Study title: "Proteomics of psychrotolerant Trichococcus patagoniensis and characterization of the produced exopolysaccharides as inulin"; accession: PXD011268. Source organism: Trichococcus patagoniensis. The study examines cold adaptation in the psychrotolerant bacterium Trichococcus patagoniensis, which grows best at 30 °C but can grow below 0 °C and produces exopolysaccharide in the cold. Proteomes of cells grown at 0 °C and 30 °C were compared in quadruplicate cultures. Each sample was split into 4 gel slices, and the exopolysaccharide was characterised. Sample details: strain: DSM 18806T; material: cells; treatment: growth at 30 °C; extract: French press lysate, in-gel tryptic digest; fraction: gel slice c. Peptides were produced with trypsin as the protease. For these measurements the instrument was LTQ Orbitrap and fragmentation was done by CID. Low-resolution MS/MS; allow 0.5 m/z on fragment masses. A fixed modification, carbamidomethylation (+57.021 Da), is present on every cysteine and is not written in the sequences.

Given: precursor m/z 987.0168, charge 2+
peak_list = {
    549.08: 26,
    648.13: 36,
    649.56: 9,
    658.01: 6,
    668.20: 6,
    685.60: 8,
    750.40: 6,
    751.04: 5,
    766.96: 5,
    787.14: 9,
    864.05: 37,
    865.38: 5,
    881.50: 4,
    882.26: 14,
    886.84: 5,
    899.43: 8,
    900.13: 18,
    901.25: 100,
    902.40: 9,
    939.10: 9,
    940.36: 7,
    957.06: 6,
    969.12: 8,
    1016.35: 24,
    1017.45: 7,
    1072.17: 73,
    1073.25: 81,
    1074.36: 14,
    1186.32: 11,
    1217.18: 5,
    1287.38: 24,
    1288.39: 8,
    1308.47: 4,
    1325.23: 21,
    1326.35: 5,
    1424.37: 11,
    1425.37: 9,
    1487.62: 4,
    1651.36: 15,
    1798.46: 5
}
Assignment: EAAVDSITLGDPGVVQVM(+15.99)R
Certainty: 90%
Modifications: oxidation on M18 | Elemental formula: C83H141N23O30S | Calculated mass: 1971.9935 Da | Intensity explained: 83% | Protein match: Collagenase-like PrtC family protease (C8U37_103152, A0A2T5IPL4) | Measured neutral mass: 1972.019 Da | Order not shown by the fragments: E1-A2, A3-D5, S6-I7, P12-V14, Q16-V17
Peak labels: 549.08 (y4), 648.13 (y5), 901.25 (y8), 1016.35 (y9), 1073.25 (y10), 1186.32 (y11), 1287.38 (y12), 1487.62 (y14), 886.84 (y17^2+), 787.14 (b8), 900.13 (b9), 957.06 (b10), 1072.17 (b11), 1325.23 (b14), 1424.37 (b15), 1651.36 (b17), 1798.46 (b18), 668.20 (b7-H2O), 882.26 (b9-H2O), 939.10 (b10-H2O), 658.01 (a7), 902.40 (y8 13C), 1017.45 (y9 13C), 1074.36 (y10 13C), 1288.39 (y12 13C), 1326.35 (b14 13C), 1425.37 (b15 13C)